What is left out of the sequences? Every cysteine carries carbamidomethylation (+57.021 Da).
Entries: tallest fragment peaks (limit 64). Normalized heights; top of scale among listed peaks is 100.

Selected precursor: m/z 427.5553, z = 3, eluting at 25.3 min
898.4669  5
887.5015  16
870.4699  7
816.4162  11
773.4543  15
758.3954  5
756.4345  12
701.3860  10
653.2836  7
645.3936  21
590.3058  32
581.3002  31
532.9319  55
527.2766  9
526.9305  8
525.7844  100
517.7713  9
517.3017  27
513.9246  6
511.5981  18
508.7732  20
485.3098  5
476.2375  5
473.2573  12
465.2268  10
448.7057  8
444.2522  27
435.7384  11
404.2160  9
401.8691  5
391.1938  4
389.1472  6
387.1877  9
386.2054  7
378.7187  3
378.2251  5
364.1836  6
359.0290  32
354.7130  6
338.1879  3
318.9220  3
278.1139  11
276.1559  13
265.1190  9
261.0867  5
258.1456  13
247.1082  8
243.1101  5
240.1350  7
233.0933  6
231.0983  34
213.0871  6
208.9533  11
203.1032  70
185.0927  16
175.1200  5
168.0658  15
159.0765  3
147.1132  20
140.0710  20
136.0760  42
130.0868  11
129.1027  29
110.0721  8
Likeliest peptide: TEYNQKLQEK, probability 0.99
PTMs: none | Elemental formula: C55H89N15O20 | Precursor mass error: +2.5 ppm | Share of listed intensity explained: 61% | Source protein: Rho guanine nucleotide exchange factor 38 (ARHGEF38, Q9NXL2) | Position in protein: 58-67 | Taxon: Homo sapiens
Annotated peaks:
y1	147.1132
y2	276.1559
y3	404.2160
y4	517.3017
y5	645.3936
y6	773.4543
y7	887.5015
y7++	444.2522
y8++	525.7844
y9++	590.3058
b2	231.0983
y1-H2O	129.1027
y1-NH3	130.0868
y2-H2O	258.1456
y3-H2O	386.2054
y3-NH3	387.1877
y6-NH3	756.4345
y6-H2O++	378.2251
y6-NH3++	378.7187
y7-NH3	870.4699
y7-NH3++	435.7384
y9-H2O++	581.3002
b2-H2O	213.0871
a2	203.1032
NQ internal	243.1101
YN internal	278.1139
Imm-Y	136.0760

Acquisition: Sample source (organism): Homo sapiens. Digestion protease: trypsin. Dissociation method: HCD.